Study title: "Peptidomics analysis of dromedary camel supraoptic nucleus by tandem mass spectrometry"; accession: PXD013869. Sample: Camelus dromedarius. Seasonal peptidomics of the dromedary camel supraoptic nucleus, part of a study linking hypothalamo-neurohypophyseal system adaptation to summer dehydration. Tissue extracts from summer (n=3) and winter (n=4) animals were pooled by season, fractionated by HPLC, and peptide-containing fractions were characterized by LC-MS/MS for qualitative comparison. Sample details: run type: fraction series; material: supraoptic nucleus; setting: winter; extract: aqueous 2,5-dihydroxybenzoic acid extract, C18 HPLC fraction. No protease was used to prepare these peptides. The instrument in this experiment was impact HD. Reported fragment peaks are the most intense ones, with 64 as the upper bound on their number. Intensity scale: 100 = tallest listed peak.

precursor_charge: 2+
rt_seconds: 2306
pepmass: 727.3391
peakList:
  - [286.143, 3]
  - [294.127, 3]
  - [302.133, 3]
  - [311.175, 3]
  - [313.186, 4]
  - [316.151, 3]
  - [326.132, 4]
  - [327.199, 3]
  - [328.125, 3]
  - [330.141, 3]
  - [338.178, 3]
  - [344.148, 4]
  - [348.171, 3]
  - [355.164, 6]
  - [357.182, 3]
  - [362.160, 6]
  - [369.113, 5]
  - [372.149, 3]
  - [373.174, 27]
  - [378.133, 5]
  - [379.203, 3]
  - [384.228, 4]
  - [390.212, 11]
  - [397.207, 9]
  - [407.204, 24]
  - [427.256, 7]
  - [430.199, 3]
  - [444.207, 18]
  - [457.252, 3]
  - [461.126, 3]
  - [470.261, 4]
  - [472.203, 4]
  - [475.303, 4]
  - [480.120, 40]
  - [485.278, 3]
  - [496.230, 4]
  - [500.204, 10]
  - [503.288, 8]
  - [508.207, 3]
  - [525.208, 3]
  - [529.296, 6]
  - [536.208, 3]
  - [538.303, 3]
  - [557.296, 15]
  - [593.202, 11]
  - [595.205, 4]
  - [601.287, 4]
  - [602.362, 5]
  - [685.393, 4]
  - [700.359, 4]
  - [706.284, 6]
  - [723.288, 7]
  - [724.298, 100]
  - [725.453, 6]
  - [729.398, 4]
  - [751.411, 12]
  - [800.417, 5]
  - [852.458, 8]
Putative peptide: DKEALKDEYDDL (prob. 0.99)
Mods: none; Molecular formula: C62H96N14O26; Theoretical neutral mass: 1452.6620 Da; Error: +1.1 ppm; Explained intensity: 18%; Protein: Membrane-associated progesterone receptor component 1 (Cadr_000002810, A0A5N4C4B5); Protein's organism: Camelus dromedarius; Order not shown by the fragments: D1-E3, E8-Y9, D10-L12
Identified fragments: y3-H2O+ (344.15), b3-H2O+ (355.16), y3+ (362.16), b3+ (373.17), b4+ (444.21), b5+ (557.30), b6+ (685.39), b7+ (800.42)